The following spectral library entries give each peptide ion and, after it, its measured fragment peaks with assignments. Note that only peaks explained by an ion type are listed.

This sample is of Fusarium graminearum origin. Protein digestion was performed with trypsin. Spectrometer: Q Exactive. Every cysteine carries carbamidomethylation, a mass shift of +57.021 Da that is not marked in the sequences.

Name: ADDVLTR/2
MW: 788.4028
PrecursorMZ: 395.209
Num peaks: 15
72.082 999 immonium V
86.097 637 immonium L/I
159.077 524 a2
175.120 444 y1
187.072 561 b2
187.108 247 internal-DV-CO
215.103 139 internal-DV
231.062 77 internal-DD
259.141 151 y2-NH3
276.167 266 y2
302.099 377 b3
389.252 815 y3
488.321 398 y4
603.348 469 y5
718.375 117 y6
Chance of being right: 0.99

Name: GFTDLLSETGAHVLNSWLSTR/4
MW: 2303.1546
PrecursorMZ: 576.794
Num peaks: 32
159.092 700 immonium W
175.119 169 y1
177.103 569 a2
187.087 73 b2-H2O
189.087 127 internal-ST
199.072 76 internal-TD-H2O
201.124 135 internal-LS
205.098 195 b2
217.082 243 internal-TD
229.118 92 internal-DL
259.141 88 y2-NH3
276.167 88 y2
306.145 76 b3
330.165 179 internal-TDL
363.200 868 y3
403.161 76 b4-H2O
421.171 79 b4
476.284 999 y4
516.248 97 b5-H2O
534.256 71 b5
606.826 79 y10++
662.361 135 y5
721.380 102 b14++
749.396 91 y6
777.388 69 y14-NH3++
820.914 97 y15-NH3++
829.422 134 y15++
829.922 188 y15++ iso1
863.444 134 y7
976.525 271 y8
1075.597 210 y9
1212.651 81 y10
Chance of being right: 0.99

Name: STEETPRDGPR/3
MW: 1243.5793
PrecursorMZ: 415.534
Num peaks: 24
102.056 145 immonium E
161.093 363 a2
171.077 146 b2-H2O
175.120 230 y1
189.088 194 b2
203.103 100 internal-TE-CO
213.088 105 internal-TE-H2O
231.098 120 internal-TE
241.083 71 internal-EE-H2O
259.094 62 internal-EE
272.172 70 y2
312.165 59 y3-NH3
329.194 999 y3
340.679 122 y6-NH3++
349.192 207 y6++
399.715 241 y7++
426.211 84 y4-H2O
444.223 132 y4
455.233 168 y8-H2O++
464.237 447 y8++
519.755 170 y9-H2O++
528.759 887 y9++
579.283 203 y10++
680.351 96 y6-NH3
Chance of being right: 0.99

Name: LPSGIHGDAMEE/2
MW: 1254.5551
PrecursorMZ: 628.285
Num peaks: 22
102.056 528 immonium E
104.054 397 immonium M
110.072 239 immonium H
130.050 335 y1-H2O
148.061 722 y1
183.150 231 a2
211.145 136 b2
259.093 999 y2-H2O
261.092 177 internal-ME
277.104 132 y2
389.197 134 b8++
424.718 310 b9++
492.258 139 internal-PSGIH
605.338 168 b6
777.384 110 b8
788.289 121 y7
830.413 111 b9-H2O
848.428 519 b9
979.469 445 b10
1045.432 136 y10
1108.509 178 b11
1142.479 114 y11
Chance of being right: 0.99

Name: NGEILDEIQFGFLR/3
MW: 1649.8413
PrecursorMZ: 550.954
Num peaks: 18
120.081 613 immonium F
172.072 201 b2
175.120 247 y1
229.118 98 internal-LD
245.078 126 internal-DE
271.176 114 y2-NH3
301.115 550 b3
358.162 110 internal-LDE
414.200 210 b4
471.247 109 internal-EILD
492.295 641 y4
527.283 107 b5
639.364 999 y5
750.397 291 y6-NH3
754.334 109 b7-NH3
767.424 773 y6
880.513 122 y7
1124.570 107 y9
Chance of being right: 0.99

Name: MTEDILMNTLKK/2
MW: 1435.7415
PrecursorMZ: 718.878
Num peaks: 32
102.056 104 immonium E
104.053 453 immonium M
129.103 435 y1-H2O
130.087 148 y1-NH3
147.113 240 y1
203.103 154 internal-TE-CO
205.101 731 a2
213.088 83 internal-TE-H2O
215.086 471 b2-H2O
231.098 181 internal-TE
233.096 586 b2
242.187 118 internal-LK
245.078 160 internal-ED
275.208 277 y2
344.128 239 b3-H2O
346.125 447 internal-TED
347.137 160 internal-MNT
358.162 98 internal-EDI
388.295 139 y3
459.212 109 internal-TEDI
477.166 518 b4
489.339 114 y4
562.256 100 a5
590.248 103 b5
603.385 277 y5
653.365 199 y11++
734.424 641 y6
847.509 999 y7
960.596 347 y8
1075.623 520 y9
1204.662 499 y10
1305.716 201 y11
Chance of being right: 0.99